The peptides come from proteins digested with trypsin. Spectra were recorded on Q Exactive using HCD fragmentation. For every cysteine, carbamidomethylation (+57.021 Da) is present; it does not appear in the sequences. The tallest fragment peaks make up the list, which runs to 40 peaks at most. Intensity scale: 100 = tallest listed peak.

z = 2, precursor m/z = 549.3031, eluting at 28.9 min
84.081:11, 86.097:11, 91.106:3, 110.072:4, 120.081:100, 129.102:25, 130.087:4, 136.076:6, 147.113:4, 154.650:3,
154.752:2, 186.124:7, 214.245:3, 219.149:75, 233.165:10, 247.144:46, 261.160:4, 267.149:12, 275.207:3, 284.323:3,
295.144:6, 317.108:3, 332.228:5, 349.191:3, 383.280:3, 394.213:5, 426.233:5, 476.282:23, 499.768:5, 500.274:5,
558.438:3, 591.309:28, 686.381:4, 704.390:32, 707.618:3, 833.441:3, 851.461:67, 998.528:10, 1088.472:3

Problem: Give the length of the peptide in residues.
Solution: 10 residues long.

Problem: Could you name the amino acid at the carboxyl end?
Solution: K, that is, lysine.

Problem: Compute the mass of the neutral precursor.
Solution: The calculation (m/z − 1.00728) × 2 returns 1096.592 Da.

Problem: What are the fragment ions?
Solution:
immonium K-NH3	84.081
immonium L/I	86.097
immonium F	120.081
y(1)-H2O	129.102
y(1)-NH3	130.087
y(1)	147.113
int(GK)	186.124
a(2)	219.149
int(FL-CO)	233.165
b(2)	247.144
int(FL)	261.160
int(FF-CO)	267.149
y(2)	275.207
int(FF)	295.144
int(DGSG)	317.108
y(3)	332.228
b(3)	394.213
y(8)²⁺	426.233
y(5)	476.282
y(9)²⁺	499.768
y(9)²⁺+i	500.274
y(6)	591.309
y(7)-H2O	686.381
y(7)	704.390
y(8)	851.461
y(9)	998.528

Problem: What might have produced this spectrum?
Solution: {"VFFLDGSGKK": 0.99}

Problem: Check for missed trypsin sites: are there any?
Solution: The number of missed sites is 1: after K9.

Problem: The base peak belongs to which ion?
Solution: m/z: 120.081 | Ion: immonium F | Description: the immonium ion of phenylalanine

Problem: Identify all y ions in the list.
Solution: y1, y2, y3, y5, y6, y7, y8 and y9.